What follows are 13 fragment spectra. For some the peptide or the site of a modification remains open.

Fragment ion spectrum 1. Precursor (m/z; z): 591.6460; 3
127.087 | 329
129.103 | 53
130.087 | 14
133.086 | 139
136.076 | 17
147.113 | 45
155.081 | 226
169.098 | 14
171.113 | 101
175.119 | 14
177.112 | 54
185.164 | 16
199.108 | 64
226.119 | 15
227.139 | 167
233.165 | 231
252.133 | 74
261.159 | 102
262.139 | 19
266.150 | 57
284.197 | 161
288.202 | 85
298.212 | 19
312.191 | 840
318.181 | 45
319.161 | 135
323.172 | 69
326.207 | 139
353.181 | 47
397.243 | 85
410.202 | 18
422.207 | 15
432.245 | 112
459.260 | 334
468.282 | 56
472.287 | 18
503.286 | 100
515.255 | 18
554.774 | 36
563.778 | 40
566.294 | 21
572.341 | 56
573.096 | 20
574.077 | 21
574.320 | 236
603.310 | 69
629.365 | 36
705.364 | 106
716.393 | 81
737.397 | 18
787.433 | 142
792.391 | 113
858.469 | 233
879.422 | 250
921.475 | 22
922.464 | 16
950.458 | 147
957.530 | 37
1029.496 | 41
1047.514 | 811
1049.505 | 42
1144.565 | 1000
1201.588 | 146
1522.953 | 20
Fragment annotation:
ion	m/z
y1	147.113
y2	262.139
y3	319.161
y4	432.245
y5	503.286
y6	574.320
y7	705.364
y7++	353.181
y8	792.391
y9	879.422
y10	950.458
y11	1047.514
y12	1144.565
y13	1201.588
b2	199.108
b3	312.191
b4	459.260
b5	572.341
b6	629.365
y1-H2O	129.103
y1-NH3	130.087
y11-H2O	1029.496
y11-H2O++	515.255
y12-H2O++	563.778
a2	171.113
a3	284.197
internal GP-CO	127.087
internal GP	155.081
internal PA	169.098
internal IF-CO	233.165
internal GPP	252.133
internal IF	261.159
internal PPA	266.150
internal FLG	318.181
internal GPPA	323.172
Candidate peptides:
* [+27.9949]-GIIFLGPPASSMAALGDK - probable, 85%
Matched intensity: 79%; Measured neutral mass: 1771.916 Da; Order not shown by the fragments: G1-I2

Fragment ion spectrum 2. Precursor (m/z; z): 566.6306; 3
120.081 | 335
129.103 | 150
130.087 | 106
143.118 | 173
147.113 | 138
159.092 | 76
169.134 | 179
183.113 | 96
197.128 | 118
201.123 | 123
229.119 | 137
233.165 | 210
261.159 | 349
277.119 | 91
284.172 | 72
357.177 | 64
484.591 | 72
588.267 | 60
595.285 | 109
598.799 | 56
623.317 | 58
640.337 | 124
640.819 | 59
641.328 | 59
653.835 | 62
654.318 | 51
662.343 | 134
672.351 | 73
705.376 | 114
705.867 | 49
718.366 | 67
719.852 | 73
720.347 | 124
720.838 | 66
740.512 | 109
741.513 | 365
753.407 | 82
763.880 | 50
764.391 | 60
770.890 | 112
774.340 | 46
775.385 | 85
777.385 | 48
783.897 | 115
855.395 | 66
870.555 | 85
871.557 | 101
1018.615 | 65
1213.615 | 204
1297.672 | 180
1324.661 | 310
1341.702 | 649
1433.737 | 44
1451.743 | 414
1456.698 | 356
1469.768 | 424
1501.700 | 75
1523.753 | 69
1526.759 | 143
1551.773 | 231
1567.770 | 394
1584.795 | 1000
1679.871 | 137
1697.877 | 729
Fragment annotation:
ion	m/z
y1	147.113
y2	284.172
y5	640.337
y12	1526.759
y12++	763.880
y1-H2O	129.103
y1-NH3	130.087
y5-NH3	623.317
a2	143.118
imm(F)	120.081
imm(W)	159.092
Candidate peptides:
* GLPVFDEWLQEVHK with an M+1 precursor - possible, 60%
Measured neutral mass: 1696.870 Da (M+1 peak)

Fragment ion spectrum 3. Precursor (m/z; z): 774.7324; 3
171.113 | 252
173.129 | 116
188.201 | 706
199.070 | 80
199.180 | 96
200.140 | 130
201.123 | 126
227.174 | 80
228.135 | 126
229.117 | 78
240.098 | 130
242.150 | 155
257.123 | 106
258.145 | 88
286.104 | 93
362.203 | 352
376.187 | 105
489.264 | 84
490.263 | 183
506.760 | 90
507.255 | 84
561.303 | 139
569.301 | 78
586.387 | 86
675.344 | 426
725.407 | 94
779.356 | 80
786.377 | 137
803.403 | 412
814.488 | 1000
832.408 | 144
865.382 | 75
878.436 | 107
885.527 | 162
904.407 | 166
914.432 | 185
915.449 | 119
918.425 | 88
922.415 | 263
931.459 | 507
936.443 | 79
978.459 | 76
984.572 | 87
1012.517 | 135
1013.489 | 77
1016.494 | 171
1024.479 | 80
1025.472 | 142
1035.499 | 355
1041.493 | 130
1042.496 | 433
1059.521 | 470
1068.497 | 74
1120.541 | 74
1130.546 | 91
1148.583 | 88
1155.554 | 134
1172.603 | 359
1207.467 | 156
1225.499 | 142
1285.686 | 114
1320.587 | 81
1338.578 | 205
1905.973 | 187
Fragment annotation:
ion	m/z
y3	362.203
y4	490.263
y5	561.303
y6	675.344
y7	803.403
y8	931.459
y9	1059.521
y10	1172.603
y11	1285.686
b2	171.113
b3	258.145
b9	922.415
b10	1035.499
b11	1148.583
y7-NH3	786.377
y8-NH3	914.432
y9-NH3	1042.496
b9-H2O	904.407
internal SI-CO	173.129
internal LL-CO	199.180
internal SI	201.123
internal LL	227.174
internal ID	229.117
internal LQ	242.150
internal QQ	257.123
internal IDF	376.187
Candidate peptides:
* VASSDSIDFLLLQQQNAQSQK with an M+2 precursor - confident, 99%
Matched intensity: 50%; Measured neutral mass: 2321.175 Da (M+2 peak); Order not shown by the fragments: V1-A2, S4-F9, S19-K21

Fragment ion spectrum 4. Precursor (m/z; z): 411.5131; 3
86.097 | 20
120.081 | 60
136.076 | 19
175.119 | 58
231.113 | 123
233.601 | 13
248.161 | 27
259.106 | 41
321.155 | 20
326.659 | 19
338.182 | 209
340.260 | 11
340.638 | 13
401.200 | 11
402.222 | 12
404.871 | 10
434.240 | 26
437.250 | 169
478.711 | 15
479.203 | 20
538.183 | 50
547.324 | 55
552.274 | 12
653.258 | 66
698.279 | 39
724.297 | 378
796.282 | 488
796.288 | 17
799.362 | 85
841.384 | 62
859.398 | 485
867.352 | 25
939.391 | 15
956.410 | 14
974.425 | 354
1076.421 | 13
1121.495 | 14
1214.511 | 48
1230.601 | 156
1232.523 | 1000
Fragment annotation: none made
Candidate peptides: no peptide assigned
Measured neutral mass: 1231.517 Da

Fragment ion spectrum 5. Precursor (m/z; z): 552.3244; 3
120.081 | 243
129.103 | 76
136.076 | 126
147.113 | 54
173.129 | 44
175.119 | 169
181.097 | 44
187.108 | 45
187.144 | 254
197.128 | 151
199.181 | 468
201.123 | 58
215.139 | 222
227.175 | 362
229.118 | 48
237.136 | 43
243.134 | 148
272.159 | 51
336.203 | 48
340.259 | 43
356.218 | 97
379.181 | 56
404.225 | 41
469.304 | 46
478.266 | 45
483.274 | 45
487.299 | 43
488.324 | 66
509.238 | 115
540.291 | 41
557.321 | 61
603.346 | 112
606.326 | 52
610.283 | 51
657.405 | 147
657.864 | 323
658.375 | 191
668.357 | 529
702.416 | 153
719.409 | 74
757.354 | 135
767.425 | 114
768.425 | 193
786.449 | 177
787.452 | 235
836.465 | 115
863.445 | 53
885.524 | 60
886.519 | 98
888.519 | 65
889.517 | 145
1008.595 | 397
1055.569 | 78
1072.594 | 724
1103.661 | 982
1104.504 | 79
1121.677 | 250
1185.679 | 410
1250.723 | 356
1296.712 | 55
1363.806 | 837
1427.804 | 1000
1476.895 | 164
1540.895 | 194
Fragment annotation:
ion	m/z
y1	175.119
y9	1072.594
y10	1185.679
y11++	657.864
y12	1427.804
y13	1540.895
b2	227.175
b3	340.259
b4	469.304
y9-CH4SO	1008.595
y9-NH3	1055.569
y10-CH4SO	1121.677
y11-CH4SO	1250.723
y11-H2O	1296.712
y12-CH4SO	1363.806
y13-CH4SO	1476.895
a2	199.181
internal LLE	356.218
Candidate peptides:
* ILLELPTSM[+15.9949]VRPLR with an M+1 precursor - probable, 95%
Matched intensity: 50%; Measured neutral mass: 1653.951 Da (M+1 peak); Order not shown by the fragments: P6-L13

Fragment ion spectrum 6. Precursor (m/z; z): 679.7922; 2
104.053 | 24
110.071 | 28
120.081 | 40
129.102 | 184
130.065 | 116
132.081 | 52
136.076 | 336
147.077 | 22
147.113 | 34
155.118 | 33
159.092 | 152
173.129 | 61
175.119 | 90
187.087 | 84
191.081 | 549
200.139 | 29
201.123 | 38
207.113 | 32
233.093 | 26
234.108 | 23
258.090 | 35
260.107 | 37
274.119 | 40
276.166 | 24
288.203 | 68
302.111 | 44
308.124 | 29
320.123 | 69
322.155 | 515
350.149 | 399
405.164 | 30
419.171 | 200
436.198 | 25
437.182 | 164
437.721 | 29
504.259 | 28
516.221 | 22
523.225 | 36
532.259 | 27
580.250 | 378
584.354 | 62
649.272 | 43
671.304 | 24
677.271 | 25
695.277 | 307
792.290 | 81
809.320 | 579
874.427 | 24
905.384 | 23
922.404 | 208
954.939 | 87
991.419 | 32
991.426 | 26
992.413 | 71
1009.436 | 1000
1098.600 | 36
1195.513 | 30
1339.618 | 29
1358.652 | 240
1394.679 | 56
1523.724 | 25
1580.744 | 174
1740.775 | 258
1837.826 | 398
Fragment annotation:
ion	m/z
y1	175.119
y2	276.166
y3	436.198
y4	523.225
y5	580.250
y6	695.277
y7	809.320
y7++	405.164
y8	922.404
y9	1009.436
y10	1195.513
b2	350.149
b3	437.182
y6-H2O	677.271
y7-NH3	792.290
y9-H2O	991.426
y9-NH3	992.413
b3-H2O	419.171
b4-H2O	532.259
b8-H2O	905.384
a2	322.155
internal SI-CO	173.129
internal SI	201.123
internal WS	274.119
imm(Y)	136.076
imm(W)	159.092
Candidate peptides:
* YWSINN[+0.9840]GSC[+57.0215]TR - confident, 99%
Matched intensity: 61%; Measured neutral mass: 1357.570 Da; Order not shown by the fragments: none

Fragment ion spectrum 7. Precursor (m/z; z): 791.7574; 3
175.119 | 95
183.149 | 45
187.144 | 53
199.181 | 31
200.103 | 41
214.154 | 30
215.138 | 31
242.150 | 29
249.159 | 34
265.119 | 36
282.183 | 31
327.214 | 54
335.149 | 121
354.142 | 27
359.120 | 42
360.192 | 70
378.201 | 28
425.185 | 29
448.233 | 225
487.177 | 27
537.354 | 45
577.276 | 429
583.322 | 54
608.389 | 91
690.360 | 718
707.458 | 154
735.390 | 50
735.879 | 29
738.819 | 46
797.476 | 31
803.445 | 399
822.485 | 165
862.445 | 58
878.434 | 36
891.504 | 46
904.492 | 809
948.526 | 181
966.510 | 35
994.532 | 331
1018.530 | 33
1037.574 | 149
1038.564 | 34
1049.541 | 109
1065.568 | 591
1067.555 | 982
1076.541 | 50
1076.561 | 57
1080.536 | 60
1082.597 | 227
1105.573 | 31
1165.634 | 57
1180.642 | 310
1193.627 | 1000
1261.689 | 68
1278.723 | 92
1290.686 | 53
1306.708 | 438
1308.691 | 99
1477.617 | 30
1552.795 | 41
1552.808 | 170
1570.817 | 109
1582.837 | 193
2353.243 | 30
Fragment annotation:
ion	m/z
y1	175.119
y2	335.149
y3	448.233
y4	577.276
y5	690.360
y6	803.445
y7	904.492
y8	1067.555
y9	1180.642
y10	1308.691
b3	327.214
b5	537.354
b6	608.389
b7	707.458
b8	822.485
b10	994.532
b11	1065.568
b12	1193.627
b13	1306.708
b14++	735.390
b15	1570.817
y8-H2O	1049.541
y10-H2O	1290.686
b15-H2O	1552.808
a11	1037.574
a12	1165.634
a13	1278.723
internal TI-CO	187.144
internal AQ	200.103
internal QL-CO	214.154
internal TI	215.138
internal QL	242.150
internal YT	265.119
internal PIA	282.183
internal DS[+27.9949]GA	359.120
internal LYT-H2O	360.192
internal LYT	378.201
Candidate peptides:
* IGRPIAVDS[+27.9949]GAQLYTILELC[+57.0215]R - likely, 70%
Measured neutral mass: 2372.250 Da

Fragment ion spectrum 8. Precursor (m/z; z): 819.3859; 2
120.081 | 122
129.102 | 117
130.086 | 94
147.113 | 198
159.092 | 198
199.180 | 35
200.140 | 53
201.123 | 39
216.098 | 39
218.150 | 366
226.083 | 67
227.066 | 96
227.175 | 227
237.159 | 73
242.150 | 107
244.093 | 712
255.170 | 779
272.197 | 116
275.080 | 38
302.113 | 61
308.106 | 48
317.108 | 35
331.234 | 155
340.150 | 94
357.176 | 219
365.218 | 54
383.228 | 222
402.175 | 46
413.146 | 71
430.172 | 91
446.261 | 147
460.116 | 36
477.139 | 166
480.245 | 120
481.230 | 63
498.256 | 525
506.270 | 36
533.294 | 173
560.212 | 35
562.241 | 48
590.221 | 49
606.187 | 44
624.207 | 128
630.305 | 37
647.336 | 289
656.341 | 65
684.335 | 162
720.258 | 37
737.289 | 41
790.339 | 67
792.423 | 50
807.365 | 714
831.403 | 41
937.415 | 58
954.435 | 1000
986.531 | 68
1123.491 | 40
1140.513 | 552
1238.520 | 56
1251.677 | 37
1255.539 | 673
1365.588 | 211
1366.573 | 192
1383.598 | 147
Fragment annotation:
ion	m/z
y1	147.113
y2	218.150
y3	331.234
y4	446.261
y5	533.294
y6	647.336
y7	807.365
y8	954.435
y9	1140.513
y10	1255.539
y11	1383.598
b2	255.170
b3	383.228
b4	498.256
b5	684.335
b6	831.403
y1-H2O	129.102
y1-NH3	130.086
y2-H2O	200.140
y2-NH3	201.123
y6-NH3	630.305
y7-NH3	790.339
y8-NH3	937.415
y9-NH3	1123.491
y9-NH3++	562.241
y10-NH3	1238.520
y11-H2O	1365.588
y11-NH3	1366.573
b2-H2O	237.159
b3-H2O	365.218
b4-H2O	480.245
b4-NH3	481.230
a2	227.175
a5	656.341
internal QD-CO	216.098
internal IQ	242.150
internal QD	244.093
internal C[+57.0215]N	275.080
internal DW	302.113
internal FC[+57.0215]	308.106
internal NSD	317.108
internal IQD	357.176
internal QDW	430.172
internal C[+57.0215]NSD	477.139
imm(F)	120.081
imm(W)	159.092
Candidate peptides:
* [+27.9949]-LIQDWFC[+57.0215]NSDIAK - likely, 70%
Measured neutral mass: 1636.757 Da

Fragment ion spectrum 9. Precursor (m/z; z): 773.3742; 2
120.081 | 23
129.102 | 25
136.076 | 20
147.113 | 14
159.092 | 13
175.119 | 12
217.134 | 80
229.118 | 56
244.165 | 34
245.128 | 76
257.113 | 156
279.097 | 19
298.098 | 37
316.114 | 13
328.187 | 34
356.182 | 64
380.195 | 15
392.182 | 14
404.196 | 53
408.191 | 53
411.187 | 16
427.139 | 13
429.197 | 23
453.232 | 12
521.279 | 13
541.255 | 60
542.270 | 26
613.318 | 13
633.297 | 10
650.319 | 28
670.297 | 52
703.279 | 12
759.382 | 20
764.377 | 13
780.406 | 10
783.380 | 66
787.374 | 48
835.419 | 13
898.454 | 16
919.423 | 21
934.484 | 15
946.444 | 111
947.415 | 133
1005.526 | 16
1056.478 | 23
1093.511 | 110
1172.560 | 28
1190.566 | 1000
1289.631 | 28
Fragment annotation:
ion	m/z
y1	147.113
y2	244.165
y3	404.196
y4	541.255
y5	670.297
y6	783.380
y7	946.444
y8	1093.511
y9	1190.566
y10	1289.631
b2	257.113
b3	356.182
b4	453.232
y1-H2O	129.102
y9-H2O	1172.560
a2	229.118
a3	328.187
internal PF-CO	217.134
internal PF	245.128
internal HC[+57.0215]	298.098
internal LEH	380.195
internal PFY	408.191
internal EHC[+57.0215]	427.139
internal PFYL	521.279
internal PFYLE	650.319
internal PFYLEH	787.374
imm(F)	120.081
imm(Y)	136.076
Candidate peptides:
* [+27.9949]-DIVPFYLEHC[+57.0215]PK - probable, 85%
Matched intensity: 84%; Measured neutral mass: 1544.734 Da; Order not shown by the fragments: D1-I2

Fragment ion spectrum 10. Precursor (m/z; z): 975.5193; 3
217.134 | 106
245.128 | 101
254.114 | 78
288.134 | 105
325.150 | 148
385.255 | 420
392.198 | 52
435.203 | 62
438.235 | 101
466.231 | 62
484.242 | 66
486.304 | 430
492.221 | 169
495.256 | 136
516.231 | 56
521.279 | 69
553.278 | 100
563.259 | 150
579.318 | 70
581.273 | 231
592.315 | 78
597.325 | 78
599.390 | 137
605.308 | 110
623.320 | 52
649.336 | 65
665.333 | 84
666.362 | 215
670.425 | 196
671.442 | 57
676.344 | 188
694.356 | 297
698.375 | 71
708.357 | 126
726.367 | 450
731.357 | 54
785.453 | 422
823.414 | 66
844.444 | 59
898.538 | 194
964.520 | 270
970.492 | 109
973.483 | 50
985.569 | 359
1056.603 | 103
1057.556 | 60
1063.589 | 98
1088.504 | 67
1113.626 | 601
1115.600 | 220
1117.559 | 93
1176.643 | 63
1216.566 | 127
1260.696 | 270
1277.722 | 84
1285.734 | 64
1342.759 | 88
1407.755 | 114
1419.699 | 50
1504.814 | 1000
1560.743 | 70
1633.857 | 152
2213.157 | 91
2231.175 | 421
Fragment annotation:
ion	m/z
y3	385.255
y4	486.304
y5	599.390
y6	670.425
y7	785.453
y8	898.538
y9	985.569
y10	1056.603
y11	1113.626
y12	1260.696
y13	1407.755
y14	1504.814
y15	1633.857
y21++	1115.600
b6	581.273
b7	694.356
y21-NH3	2213.157
b3-H2O	288.134
b4-H2O	435.203
b6-H2O	563.259
b7-H2O	676.344
a6	553.278
a7	666.362
internal PF-CO	217.134
internal PF	245.128
internal PFF	392.198
internal PIN[+0.9840]GT	484.242
internal PIN[+0.9840]GTI	597.325
Candidate peptides:
* ASFFAGIPIN[+0.9840]GTIEPFFGASLDALTPLR with an M+1 precursor - probable, 85%
Matched intensity: 62%; Measured neutral mass: 2923.536 Da (M+1 peak); Order not shown by the fragments: A1-G6, P8-I13, P26-R28

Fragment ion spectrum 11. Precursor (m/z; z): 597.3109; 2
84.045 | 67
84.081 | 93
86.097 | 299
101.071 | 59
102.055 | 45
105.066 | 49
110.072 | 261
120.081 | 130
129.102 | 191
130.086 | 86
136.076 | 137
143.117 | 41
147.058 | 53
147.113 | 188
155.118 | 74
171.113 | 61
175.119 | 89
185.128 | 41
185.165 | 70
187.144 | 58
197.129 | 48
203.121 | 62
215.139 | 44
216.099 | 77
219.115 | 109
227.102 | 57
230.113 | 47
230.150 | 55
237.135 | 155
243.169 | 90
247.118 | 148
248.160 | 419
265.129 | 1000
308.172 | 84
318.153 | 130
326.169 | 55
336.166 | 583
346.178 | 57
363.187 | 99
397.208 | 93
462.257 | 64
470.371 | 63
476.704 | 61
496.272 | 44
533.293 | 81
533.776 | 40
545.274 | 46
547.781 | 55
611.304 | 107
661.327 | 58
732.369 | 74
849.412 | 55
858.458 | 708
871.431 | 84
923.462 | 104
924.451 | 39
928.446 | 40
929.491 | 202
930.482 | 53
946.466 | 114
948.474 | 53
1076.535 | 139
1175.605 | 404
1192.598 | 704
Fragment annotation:
ion	m/z
y1	147.113
y2	248.160
y3	363.187
y4	462.257
y5	533.293
y8	858.458
y9	929.491
y10++	533.776
b2	265.129
b3	336.166
b6	661.327
b7	732.369
b9	946.466
y1-H2O	129.102
y1-NH3	130.086
y2-H2O	230.150
b2-H2O	247.118
b3-H2O	318.153
b9-H2O	928.446
a2	237.135
a3	308.172
internal VA-CO	143.117
internal VA	171.113
internal PE	227.102
internal PEV	326.169
internal APEV	397.208
internal PEVAVD	611.304
imm(E-H2O)	84.045
imm(K-NH3)	84.081
imm(E)	102.055
imm(H)	110.072
Candidate peptides:
* [+27.9949]-VHAPEVAVDTK - unlikely, 35%
Measured neutral mass: 1192.607 Da

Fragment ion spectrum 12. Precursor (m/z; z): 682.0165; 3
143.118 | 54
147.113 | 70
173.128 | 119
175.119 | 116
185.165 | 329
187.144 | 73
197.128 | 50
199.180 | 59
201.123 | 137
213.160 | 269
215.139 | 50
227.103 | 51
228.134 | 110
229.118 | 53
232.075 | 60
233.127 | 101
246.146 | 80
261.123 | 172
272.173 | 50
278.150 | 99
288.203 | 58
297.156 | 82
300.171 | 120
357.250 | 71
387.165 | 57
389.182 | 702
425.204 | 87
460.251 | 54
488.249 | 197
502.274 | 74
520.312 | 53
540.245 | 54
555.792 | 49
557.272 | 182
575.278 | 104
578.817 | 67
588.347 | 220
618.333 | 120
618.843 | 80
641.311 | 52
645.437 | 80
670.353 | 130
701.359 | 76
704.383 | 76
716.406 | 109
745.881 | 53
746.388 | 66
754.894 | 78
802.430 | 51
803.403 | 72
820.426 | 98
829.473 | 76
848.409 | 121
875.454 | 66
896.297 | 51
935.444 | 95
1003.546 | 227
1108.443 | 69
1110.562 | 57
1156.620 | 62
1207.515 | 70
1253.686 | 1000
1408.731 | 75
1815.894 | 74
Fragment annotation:
ion	m/z
y1	175.119
y6	588.347
y7	716.406
y11	1156.620
y11++	578.817
y12	1253.686
b2	232.075
y12-H2O++	618.333
b6-H2O	641.311
internal PPTE	425.204
Candidate peptides:
* AC[+57.0215]NLSLMPPTELQGSVLGR with an M+1 precursor - probable, 90%
Matched intensity: 25%; Measured neutral mass: 2043.028 Da (M+1 peak); Order not shown by the fragments: A1-C2, N3-M7, P9-L12, G14-G18

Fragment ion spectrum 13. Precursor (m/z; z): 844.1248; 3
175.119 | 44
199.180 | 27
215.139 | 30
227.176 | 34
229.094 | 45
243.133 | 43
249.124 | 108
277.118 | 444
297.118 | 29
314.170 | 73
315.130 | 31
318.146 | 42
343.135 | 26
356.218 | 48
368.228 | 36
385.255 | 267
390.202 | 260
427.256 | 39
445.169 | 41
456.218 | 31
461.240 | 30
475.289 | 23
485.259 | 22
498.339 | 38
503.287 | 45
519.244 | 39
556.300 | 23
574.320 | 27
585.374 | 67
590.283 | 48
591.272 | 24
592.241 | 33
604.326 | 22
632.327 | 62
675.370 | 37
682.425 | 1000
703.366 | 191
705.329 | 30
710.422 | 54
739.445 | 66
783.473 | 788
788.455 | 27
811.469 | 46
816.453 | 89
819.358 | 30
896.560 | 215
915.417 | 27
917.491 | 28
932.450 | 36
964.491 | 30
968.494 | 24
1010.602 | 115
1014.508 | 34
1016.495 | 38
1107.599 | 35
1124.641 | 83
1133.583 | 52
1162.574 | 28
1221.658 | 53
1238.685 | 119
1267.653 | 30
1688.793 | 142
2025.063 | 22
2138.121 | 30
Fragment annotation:
ion	m/z
y1	175.119
y3	385.255
y4	498.339
y5	585.374
y6	682.425
y7	783.473
y8	896.560
y9	1010.602
y10	1124.641
y11	1238.685
b2	277.118
b3	390.202
b4	503.287
b5	632.327
b6	703.366
b7	816.453
b8	917.491
y3-NH3	368.228
y11-NH3	1221.658
b9-H2O	1014.508
a2	249.124
a4	475.289
a6	675.370
a7	788.455
internal IL-CO	199.180
internal IT	215.139
internal IL	227.176
internal NN	229.094
internal EI	243.133
internal LEA	314.170
internal NNN	343.135
internal EIL	356.218
internal ILEA	427.256
internal LNNN	456.218
internal EILE	485.259
Candidate peptides:
* FEILEAITS[+27.9949]FLNNNITPSLPLR - likely, 80%
* FEILEAIT[+27.9949]SFLNNNITPSLPLR - unlikely, 5%
Too few site-determining ions to place the modification firmly.
Measured neutral mass: 2529.353 Da

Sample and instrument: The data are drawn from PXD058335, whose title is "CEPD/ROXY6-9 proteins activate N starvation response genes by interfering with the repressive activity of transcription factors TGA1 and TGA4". Sample organism: Arabidopsis thaliana. For digestion, trypsin was used. Acquisition was done on Q Exactive HF. Fragment peaks have been charge-reduced to 1+ wherever their charge could be determined.